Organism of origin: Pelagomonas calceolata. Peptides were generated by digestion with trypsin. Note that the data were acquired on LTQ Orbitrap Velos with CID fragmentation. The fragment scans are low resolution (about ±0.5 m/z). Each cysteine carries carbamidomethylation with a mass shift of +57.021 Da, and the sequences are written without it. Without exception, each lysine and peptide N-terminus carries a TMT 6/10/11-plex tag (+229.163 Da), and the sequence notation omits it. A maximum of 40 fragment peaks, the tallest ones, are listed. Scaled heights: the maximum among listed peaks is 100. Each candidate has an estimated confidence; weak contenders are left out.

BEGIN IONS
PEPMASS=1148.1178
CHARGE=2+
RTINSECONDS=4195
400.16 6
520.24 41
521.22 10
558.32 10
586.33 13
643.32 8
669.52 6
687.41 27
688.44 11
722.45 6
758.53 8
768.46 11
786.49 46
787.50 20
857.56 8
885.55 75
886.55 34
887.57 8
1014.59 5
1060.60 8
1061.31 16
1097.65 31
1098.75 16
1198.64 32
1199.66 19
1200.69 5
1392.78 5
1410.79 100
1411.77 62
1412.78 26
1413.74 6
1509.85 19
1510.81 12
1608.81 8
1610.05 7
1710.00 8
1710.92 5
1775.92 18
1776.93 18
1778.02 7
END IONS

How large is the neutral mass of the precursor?
With 1.00728 as the proton mass, (m/z − 1.00728) × 2 = 2294.221 Da.

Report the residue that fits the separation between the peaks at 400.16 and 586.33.
Gap of 186.17 observed, consistent with residue mass 186.08 for tryptophan (W).

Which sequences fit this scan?
LGWTVVPDALEYSDGSK (0.99)

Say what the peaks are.
400.16	b2
520.24	y3
521.22	y3 isotope
558.32	a3
586.33	b3
669.52	b4-H2O
687.41	b4
688.44	b4 isotope
722.45	y5
758.53	a5
768.46	b5-H2O
786.49	b5
787.50	b5 isotope
857.56	a6
885.55	b6 or y6
1014.59	y7
1097.65	b8
1098.75	b8 isotope
1198.64	y9
1199.66	y9 isotope
1410.79	y11 or b11
1509.85	y12
1510.81	y12 isotope
1608.81	y13
1710.00	y14
1710.92	y14 isotope
1775.92	b14
1776.93	b14 isotope

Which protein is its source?
Aminotransferase class I/classII large domain-containing protein (PECAL_4P15260, A0A8J2SWJ6), residues 273 to 289.

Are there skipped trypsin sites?
The peptide contains none.